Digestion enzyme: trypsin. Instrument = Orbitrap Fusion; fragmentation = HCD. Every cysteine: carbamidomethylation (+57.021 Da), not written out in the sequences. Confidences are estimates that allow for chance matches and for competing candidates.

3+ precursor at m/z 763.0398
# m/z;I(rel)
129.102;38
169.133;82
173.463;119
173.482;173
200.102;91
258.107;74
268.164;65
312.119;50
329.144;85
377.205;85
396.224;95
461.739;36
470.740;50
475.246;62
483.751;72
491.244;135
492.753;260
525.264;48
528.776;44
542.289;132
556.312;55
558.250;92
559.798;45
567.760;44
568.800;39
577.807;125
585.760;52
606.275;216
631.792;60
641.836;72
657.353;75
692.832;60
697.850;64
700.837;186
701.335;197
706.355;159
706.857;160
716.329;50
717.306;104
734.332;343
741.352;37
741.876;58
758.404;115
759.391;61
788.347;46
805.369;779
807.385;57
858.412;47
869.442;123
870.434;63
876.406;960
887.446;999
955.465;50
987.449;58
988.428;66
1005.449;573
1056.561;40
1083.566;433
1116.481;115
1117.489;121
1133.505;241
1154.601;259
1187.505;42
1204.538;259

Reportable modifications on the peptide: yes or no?
No, nothing to report.

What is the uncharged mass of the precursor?
2286.098 Da, which is the difference m/z − 1.00728 multiplied by 3.

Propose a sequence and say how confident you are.
KPAASTTTEPVAQEAAQDNTEK (very strong, 99%)

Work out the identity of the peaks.
129.10 y1-H2O+
200.10 int. AQ
258.11 int. QE
268.16 int. PVA
329.14 int. AQE
377.21 y3+
396.22 int. PVAQ
483.75 b10-H2O++
491.24 y4+
492.75 b10++
525.26 int. PVAQE
542.29 b11++
556.31 b6+
558.25 y10-H2O++
568.80 b12-H2O++
577.81 b12++
606.28 y5+
641.84 b13++
657.35 b7+
697.85 b14-NH3++
700.84 y13++
701.34 y13++ M+1
706.36 b14++
706.86 b14++ M+1
716.33 y6-H2O+
717.31 y6-NH3+
734.33 y6+
741.88 b15++
758.40 b8+
788.35 y7-NH3+
805.37 y7+
869.44 b9-H2O+
876.41 y8+
887.45 b9+
988.43 y9-NH3+
1005.45 y9+
1083.57 b11+
1116.48 y10-NH3+
1117.49 y10-NH3+ M+1
1133.51 y10+
1154.60 b12+
1204.54 y11+

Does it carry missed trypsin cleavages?
It has none.